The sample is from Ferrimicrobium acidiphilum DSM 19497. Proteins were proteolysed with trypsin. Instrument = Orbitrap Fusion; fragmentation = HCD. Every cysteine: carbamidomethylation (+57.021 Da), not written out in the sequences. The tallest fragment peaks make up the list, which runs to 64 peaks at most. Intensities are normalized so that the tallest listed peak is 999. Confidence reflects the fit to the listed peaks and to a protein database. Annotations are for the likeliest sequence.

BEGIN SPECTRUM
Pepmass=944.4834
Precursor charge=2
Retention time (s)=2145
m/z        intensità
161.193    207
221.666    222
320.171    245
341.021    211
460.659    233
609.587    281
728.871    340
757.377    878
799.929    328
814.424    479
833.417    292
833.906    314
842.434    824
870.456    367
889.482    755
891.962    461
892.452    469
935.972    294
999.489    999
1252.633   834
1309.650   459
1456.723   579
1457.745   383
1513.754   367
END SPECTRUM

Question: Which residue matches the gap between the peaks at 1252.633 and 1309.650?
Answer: Observed 57.017, residue mass 57.021, matched to glycine (G).

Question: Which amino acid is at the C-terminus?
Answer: Serine, written S.

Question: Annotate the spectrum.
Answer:
  889.48 y10+
  320.17 b2+
  870.46 b7+
  999.49 b8+
  1252.63 b11+
  1309.65 b12+
  1456.72 b13+
  728.87 b13++
  1513.75 b14+
  757.38 b14++
  842.43 b16++
  891.96 b17++
  833.42 b16-H2O++
  833.91 b16-NH3++
  935.97 precursor-NH3++

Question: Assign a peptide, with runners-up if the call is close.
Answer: YRPQPIDEPGVGFGLGVS [confident, 99%]

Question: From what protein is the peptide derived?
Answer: Esterase EstB (estB, A0A0D8FW47), residues 325 to 342.

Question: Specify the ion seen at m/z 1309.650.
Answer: That peak, m/z 1309.650, is b12+: the first 12 residues (YRPQPIDEPGVG), charge 1+.

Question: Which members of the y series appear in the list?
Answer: y10.

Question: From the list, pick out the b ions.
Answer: b2, b7, b8, b11, b12, b13, b14, b16 and b17.